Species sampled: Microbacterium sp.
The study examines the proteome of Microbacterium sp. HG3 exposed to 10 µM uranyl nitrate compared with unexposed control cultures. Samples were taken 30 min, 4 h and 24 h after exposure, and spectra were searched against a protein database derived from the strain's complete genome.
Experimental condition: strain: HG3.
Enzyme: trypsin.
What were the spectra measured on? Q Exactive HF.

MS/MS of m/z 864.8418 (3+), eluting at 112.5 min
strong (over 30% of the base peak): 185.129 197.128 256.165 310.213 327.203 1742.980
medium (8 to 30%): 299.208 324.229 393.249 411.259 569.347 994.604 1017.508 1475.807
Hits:
  AIAALPVLTPGLASHWVNLVTPVPR (0.90)
Elemental formula: C122H198N32O30 | Share of listed intensity explained: 94% | Backbone bonds with an ion: 7 of 24 | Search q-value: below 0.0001 | Neutral mass: 2591.504 Da | Residues whose order the peaks leave open: A1-I2, L5-T9, P10-L12, A13-W16, V17-V20, T21-R25
Fragment matches:
569.347 → y5
994.604 → y9
1475.807 → y13
1742.980 → y16
185.129 → b2
256.165 → b3
327.203 → b4
299.208 → a4
197.128 → internal PV
310.213 → internal LPV
411.259 → internal PVLT